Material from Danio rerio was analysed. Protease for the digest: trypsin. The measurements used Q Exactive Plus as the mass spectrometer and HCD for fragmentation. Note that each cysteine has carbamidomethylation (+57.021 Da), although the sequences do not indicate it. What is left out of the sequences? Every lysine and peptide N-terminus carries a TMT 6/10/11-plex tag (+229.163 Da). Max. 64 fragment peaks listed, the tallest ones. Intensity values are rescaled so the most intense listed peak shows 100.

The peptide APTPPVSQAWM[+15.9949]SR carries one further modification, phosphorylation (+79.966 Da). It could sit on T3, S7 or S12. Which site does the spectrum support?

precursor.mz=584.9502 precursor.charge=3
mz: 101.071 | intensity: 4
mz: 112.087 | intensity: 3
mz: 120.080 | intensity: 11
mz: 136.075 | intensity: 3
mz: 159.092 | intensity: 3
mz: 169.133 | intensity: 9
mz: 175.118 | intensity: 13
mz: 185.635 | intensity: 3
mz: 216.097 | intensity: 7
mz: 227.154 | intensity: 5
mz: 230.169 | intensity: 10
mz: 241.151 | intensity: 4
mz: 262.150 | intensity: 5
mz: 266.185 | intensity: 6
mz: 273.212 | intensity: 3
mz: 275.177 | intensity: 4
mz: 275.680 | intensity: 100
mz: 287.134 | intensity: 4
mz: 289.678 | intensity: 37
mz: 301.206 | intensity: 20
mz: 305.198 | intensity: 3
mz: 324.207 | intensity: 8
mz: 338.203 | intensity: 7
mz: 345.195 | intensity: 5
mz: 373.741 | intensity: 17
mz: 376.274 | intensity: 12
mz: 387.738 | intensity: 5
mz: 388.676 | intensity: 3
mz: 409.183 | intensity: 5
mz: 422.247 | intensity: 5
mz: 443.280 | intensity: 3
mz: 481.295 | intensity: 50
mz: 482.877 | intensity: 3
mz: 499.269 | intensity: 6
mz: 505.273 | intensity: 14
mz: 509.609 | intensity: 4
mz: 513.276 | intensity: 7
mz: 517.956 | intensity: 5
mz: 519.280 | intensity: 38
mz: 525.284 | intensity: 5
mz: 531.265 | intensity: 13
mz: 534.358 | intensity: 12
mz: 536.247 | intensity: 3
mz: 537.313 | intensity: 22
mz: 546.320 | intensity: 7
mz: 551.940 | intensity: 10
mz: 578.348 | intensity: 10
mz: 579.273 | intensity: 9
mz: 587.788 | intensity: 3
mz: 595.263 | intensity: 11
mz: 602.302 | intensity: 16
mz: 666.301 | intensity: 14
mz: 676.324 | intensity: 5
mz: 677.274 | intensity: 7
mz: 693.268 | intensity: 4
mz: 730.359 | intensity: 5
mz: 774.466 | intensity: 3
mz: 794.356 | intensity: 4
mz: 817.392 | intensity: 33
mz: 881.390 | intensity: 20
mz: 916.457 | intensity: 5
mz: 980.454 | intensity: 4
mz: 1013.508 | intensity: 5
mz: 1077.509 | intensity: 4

The ion evidence from b_4 at 676.324, y_7 at 881.390 and y_8 at 980.454 matches a modified T3 and not a modification on S7. The assignment to T3 agrees with y_4 at 595.263, y_5 at 666.301 and y_7 at 881.390, while the assignment to S12 does not. The answer is T3, corresponding to APT[+79.9663]PPVSQAWM[+15.9949]SR.

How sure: high
Annotated peaks: 175.118: y_1, 262.150: y_2, 409.183: y_3, 595.263: y_4, 666.301: y_5, 794.356: y_6, 881.390: y_7, 980.454: y_8, 1077.509: y_9, 587.788: y_10^2+, 301.206: b_1, 579.273: b_3, 676.324: b_4, 531.265: y_4-CH4SO, 602.302: y_5-CH4SO, 730.359: y_6-CH4SO, 388.676: y_6-H2O^2+, 817.392: y_7-CH4SO, 916.457: y_8-CH4SO, 1013.508: y_9-CH4SO, 481.295: b_3-H3PO4, 578.348: b_4-H3PO4, 774.466: b_6-H3PO4, 273.212: a_1, 287.134: internal SQA, 101.071: imm(Q), 112.087: imm(R-NH3), 159.092: imm(W), 230.169: intact tag